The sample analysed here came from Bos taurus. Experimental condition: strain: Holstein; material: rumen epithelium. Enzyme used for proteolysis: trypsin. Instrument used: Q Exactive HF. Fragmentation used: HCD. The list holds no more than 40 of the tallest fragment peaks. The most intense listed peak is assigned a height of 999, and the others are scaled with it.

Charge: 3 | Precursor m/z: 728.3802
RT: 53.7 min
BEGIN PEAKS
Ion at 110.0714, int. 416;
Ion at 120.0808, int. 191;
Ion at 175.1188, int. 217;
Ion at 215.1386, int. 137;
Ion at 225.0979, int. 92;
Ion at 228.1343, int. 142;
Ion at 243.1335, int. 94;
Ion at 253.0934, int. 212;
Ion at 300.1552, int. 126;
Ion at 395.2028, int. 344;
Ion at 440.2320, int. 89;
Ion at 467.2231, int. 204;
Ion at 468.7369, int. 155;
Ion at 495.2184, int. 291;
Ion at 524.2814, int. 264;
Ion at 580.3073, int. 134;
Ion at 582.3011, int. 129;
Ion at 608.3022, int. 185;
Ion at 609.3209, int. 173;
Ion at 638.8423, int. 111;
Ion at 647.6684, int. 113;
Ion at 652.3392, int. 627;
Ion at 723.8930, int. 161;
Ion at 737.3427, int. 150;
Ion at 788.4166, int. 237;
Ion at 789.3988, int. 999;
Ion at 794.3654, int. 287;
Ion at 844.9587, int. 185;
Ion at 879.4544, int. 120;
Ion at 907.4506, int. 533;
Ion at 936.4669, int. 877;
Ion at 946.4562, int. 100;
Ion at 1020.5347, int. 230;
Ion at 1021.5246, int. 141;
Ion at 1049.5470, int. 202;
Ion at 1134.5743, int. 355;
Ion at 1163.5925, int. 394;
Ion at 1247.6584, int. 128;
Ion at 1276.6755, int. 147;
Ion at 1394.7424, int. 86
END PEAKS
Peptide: LEDHLEGIINIFHQYSVR
Match confidence: confident
Mods: none
Theoretical neutral mass: 2182.1171 Da
Error: +0.8 ppm
Matched intensity: 94%
Cleavages seen: 13 of 17
Measured neutral mass: 2182.119 Da
Ion assignments: 110.07 (Imm-H), 120.08 (Imm-F), 175.12 (y1), 215.14 (a2), 225.10 (internal DH-CO), 228.13 (internal IN), 243.13 (b2), 253.09 (internal DH), 300.16 (internal LEG), 395.20 (y6++), 467.22 (a4), 468.74 (y7++), 495.22 (b4), 524.28 (y4), 580.31 (a5), 582.30 (y9++), 608.30 (b5), 638.84 (y10++), 647.67 (y16+++), 652.34 (y5), 723.89 (y12++), 737.34 (b6), 788.42 (y13++), 789.40 (y6), 794.37 (b7), 844.96 (y14++), 879.45 (a8), 907.45 (b8), 936.47 (y7), 1020.53 (b9), 1049.55 (y8), 1134.57 (b10), 1163.59 (y9), 1247.66 (b11), 1276.68 (y10)